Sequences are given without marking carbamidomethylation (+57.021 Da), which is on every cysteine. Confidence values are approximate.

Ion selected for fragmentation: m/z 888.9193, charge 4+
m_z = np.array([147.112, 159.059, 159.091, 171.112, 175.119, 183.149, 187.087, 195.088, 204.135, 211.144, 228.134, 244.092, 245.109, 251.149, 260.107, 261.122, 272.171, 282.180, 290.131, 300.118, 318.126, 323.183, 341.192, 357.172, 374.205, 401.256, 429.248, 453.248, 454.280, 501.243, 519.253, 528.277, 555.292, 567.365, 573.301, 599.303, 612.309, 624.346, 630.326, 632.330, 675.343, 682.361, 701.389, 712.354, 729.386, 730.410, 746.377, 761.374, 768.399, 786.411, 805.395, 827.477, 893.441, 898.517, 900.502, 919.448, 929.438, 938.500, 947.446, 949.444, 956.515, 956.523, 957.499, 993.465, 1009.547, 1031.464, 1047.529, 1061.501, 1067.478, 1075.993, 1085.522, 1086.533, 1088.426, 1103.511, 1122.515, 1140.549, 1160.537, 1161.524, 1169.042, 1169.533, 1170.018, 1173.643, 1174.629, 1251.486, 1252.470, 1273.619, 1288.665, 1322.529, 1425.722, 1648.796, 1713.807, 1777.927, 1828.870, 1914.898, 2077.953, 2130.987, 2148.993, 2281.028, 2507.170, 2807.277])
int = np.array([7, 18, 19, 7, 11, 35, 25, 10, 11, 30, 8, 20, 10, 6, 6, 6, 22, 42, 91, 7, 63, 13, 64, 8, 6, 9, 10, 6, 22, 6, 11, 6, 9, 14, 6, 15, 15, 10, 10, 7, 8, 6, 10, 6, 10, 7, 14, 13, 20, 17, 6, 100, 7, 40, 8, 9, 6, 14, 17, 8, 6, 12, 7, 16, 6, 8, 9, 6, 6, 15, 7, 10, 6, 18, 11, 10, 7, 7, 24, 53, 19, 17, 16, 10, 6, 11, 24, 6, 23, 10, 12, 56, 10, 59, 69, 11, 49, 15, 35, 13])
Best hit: MWPLAFGSGVGLGMAYSNCQHDFQAPYLLHGK, probability 99%
Modifications: only the fixed ones
Chemical formula: C162H234N42O43S3
Theoretical neutral mass: 3551.6577 Da
Precursor mass error: -2.7 ppm
Intensity explained: 65%
Precursor neutral mass: 3551.648 Da
Residues the ladder does not order: M1-W2, P3-A5, G7-G9, G11-L12, S17-N18, C19-Q20, F23-Q24, P26-Y27
Explained peaks: y_7 (827.48), a_2 (290.13), y_17 (2077.95), y_3 (341.19), b_2 (318.13), y_16 (1914.90), y_20++ isotope (1169.53), y_18 (2148.99), PLA internal (282.18), y_8 (898.52), y_22 (2507.17), PL-CO internal (183.15), PL internal (211.14), y_11 (1288.67), y_20++ (1169.04), y_12 (1425.72), y_4 (454.28), y_13-H2O++ (768.40), imm W (159.09), y_10 (1173.64), b_9 (947.45), b_5 (599.30), b_6 (746.38), y_5 (567.37), y_26 (2807.28), y_3-H2O (323.18), y_14 (1713.81), b_13 (1273.62), y_2 (204.14), y_18-H2O (2130.99), HG internal (195.09), PLAF internal (429.25), b_11-H2O isotope (1086.53), a_9 (919.45), y_16-NH3++ (949.44), GLG internal (228.13), y_20-NH3++ (1160.54), b_11-H2O (1085.52), y_1 (147.11), b_2-H2O (300.12), GL internal (171.11), PYL internal (374.21), y_9-NH3 (1009.55), b_9-H2O (929.44), PLAFGS internal (573.30), LH internal (251.15), GMA internal (260.11), PY internal (261.12)

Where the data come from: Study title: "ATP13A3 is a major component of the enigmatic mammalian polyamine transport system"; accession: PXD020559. Material from Cricetulus griseus was analysed. The sample: strain: CHO cells; material: cells; extract: membrane fraction. The digestion used trypsin. For these measurements the instrument was Q Exactive HF. The software merged each recognised isotope cluster into one peak at charge 1.